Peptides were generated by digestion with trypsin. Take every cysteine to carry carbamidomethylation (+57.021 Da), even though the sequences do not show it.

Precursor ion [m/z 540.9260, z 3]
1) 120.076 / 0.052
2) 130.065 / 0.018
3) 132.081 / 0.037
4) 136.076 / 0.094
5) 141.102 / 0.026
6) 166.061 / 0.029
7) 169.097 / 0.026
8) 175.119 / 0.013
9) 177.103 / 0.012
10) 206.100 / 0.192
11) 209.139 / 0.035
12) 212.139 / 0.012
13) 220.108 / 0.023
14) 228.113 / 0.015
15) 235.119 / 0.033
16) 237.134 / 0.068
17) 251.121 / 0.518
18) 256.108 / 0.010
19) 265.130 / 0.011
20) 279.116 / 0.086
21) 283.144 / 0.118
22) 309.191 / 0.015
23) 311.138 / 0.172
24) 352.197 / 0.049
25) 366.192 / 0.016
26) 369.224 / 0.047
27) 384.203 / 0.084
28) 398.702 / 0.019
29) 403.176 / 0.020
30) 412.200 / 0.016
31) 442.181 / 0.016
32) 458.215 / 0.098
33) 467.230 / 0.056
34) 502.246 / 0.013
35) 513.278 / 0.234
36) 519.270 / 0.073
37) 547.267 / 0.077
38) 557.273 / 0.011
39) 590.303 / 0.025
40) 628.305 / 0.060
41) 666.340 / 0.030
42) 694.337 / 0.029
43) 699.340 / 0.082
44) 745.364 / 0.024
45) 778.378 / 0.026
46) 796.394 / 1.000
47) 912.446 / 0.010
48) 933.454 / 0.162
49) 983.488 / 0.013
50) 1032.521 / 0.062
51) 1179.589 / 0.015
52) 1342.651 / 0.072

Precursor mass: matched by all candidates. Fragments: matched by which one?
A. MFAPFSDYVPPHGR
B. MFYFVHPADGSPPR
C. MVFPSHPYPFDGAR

B, peptide MFYFVHPADGSPPR. The matched b and y ions number 4 for A, 16 for B and 6 for C.

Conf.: 99%
Ions assigned:
ion	m/z
y8	796.39
a2	251.12
y5	513.28
internal FY	311.14
y9	933.45
internal FY-CO	283.14
immonium Y	136.08
b2	279.12
internal FVH	384.20
y7	699.34
internal YFVH	547.27
y12	1342.65
internal VH	237.13
y10	1032.52
y6	628.31
y9²⁺	467.23
y3-NH3	352.20
y3	369.22
internal VH-CO	209.14
internal HP	235.12
y8-H2O	778.38
internal PA	169.10
internal PA-CO	141.10
y11²⁺	590.30
y13²⁺	745.36
y8²⁺	398.70
b3	442.18
y11	1179.59
y1	175.12
internal FYFV	557.27